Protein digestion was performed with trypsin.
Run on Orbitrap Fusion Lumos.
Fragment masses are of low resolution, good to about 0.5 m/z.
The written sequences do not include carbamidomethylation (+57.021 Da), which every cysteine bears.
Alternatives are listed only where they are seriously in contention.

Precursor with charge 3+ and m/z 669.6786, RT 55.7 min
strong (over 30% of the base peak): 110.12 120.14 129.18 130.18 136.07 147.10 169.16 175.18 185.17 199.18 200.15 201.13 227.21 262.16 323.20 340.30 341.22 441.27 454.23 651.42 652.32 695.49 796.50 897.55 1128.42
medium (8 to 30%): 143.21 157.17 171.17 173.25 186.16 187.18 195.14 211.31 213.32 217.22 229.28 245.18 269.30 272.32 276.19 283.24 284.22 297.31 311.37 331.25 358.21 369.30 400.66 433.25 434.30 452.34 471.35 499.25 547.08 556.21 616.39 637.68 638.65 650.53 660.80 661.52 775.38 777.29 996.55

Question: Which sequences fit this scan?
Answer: QTQLYTEM(ox)VTTGAIIHGK
ID confidence: 99%
Alternatives: n/a

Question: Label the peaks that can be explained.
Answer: immonium H 110.12, y1-18 129.18, immonium Y 136.07, y1 147.10, y3(2+) 171.17, y2-17 187.18, y5(2+) 284.22, y3-18 323.20, y3 341.22, b3 358.21, y4 454.23, b4 471.35, y10(2+) 499.25, b5-18 616.39, y7 695.49, b14(2+) 777.29, y8 796.50, y9 897.55, y10 996.55